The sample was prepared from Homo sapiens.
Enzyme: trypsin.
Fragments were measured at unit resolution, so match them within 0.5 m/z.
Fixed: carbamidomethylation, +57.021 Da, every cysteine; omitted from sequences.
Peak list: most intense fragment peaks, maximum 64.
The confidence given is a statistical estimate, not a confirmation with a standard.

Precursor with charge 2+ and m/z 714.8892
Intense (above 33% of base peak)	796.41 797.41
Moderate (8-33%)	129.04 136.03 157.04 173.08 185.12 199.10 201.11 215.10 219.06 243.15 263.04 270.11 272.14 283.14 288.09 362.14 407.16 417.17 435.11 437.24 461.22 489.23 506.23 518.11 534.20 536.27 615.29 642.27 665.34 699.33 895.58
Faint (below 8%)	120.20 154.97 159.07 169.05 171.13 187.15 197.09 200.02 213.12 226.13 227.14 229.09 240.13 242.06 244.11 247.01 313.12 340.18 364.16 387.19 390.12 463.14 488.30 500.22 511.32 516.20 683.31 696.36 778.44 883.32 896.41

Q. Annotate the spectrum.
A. 154.97 (b2-18); 173.08 (b2); 243.15 (y2-18); 270.11 (b3-18); 288.09 (b3); 407.16 (a4); 417.17 (b4-18); 435.11 (b4); 488.30 (y4); 506.23 (a5); 516.20 (b5-18); 534.20 (b5); 615.29 (b6-18); 642.27 (y6); 699.33 (y7); 778.44 (y8-18); 796.41 (y8); 797.41 (y8+i); 895.58 (y9); 896.41 (y9+i)

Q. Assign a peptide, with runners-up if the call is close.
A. ATDFVVPGPGKVEI
P(correct): 99%

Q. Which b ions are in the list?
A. b2, b3, b4 and b5.

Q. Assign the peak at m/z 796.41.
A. The ion y8 gives the peak at m/z 796.41; it corresponds to the last 8 residues (PGPGKVEI), charge 1+.

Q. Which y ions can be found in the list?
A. y4, y6, y7, y8 and y9.